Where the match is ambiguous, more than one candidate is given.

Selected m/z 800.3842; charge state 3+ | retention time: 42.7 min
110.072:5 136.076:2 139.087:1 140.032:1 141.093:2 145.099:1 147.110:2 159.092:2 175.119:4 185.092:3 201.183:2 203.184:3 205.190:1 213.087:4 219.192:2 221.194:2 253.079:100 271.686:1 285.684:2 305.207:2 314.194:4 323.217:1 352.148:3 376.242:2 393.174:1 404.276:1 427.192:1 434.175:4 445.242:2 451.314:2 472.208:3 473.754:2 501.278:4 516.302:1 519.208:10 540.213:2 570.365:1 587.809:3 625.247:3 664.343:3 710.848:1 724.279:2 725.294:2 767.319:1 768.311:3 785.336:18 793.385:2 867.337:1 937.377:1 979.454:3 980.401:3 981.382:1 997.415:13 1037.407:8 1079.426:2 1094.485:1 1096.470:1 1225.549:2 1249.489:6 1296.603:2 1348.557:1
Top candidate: K(itraq8)HGFDGLDMDWEYPTQR
Chance of being right: 65%
Also possible: (itraq8)-KHGFDGLDMDWEYPTQR [30%]
Precursor neutral mass: 2398.131 Da
Ion assignments, assuming the first:
110.072: immonium H
136.076: immonium Y
159.092: immonium W
175.119: y1
285.684: b2++
314.194: b3++
445.242: b5++
473.754: b6++
501.278: y4
570.365: b2
587.809: b8++
664.343: y5
710.848: b10++
793.385: y6
979.454: y7
1094.485: y8
1225.549: y9

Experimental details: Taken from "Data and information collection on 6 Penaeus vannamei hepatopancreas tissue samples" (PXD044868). The biological material was derived from Penaeus vannamei. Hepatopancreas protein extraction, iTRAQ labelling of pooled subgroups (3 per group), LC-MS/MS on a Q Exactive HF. The sample: material: hepatopancreas; treatment: white spot syndrome virus infection; time: 12 h post infection. The protease here was trypsin. These spectra were measured on Q Exactive HF.